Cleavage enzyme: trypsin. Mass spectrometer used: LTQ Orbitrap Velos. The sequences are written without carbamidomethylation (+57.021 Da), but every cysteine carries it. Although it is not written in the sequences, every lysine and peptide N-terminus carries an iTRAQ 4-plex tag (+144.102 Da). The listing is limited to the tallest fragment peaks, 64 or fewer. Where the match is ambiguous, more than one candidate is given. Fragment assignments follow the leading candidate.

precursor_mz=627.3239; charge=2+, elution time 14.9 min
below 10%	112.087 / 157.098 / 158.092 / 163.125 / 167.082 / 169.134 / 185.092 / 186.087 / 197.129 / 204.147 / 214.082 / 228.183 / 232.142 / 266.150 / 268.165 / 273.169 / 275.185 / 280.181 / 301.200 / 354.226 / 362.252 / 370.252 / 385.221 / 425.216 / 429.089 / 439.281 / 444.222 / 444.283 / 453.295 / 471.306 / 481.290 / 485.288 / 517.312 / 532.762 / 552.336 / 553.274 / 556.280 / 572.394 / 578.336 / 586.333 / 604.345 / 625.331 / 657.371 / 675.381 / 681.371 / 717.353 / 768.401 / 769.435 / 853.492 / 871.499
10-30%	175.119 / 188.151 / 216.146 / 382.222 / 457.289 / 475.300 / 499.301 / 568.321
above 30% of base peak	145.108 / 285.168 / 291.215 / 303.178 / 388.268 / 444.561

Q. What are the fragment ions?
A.
291.215: y1
388.268: y2
475.300: y3
604.345: y4
675.381: y5
871.499: y7
216.146: b1
457.289: y3-H2O
586.333: y4-H2O
657.371: y5-H2O
853.492: y7-H2O
285.168: b2-H3PO4
382.222: b3-H3PO4
481.290: b4-H3PO4
681.371: b6-H3PO4
768.401: b7-H3PO4
188.151: a1
578.336: precursor-H3PO4++
157.098: int. SP-CO
167.082: int. SP-H2O
169.134: int. PV-CO
185.092: int. SP
197.129: int. PV
268.165: int. PVA
145.108: whole tag

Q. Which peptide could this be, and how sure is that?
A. AS[Phospho]PVAESPK - very strong, 99%

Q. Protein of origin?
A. Polyhomeotic-like protein 1 (PHC1, P78364), residues 663 to 671.

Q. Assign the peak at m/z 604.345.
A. m/z 604.345 represents y4, namely the last 4 residues (ESPK), charge 1+.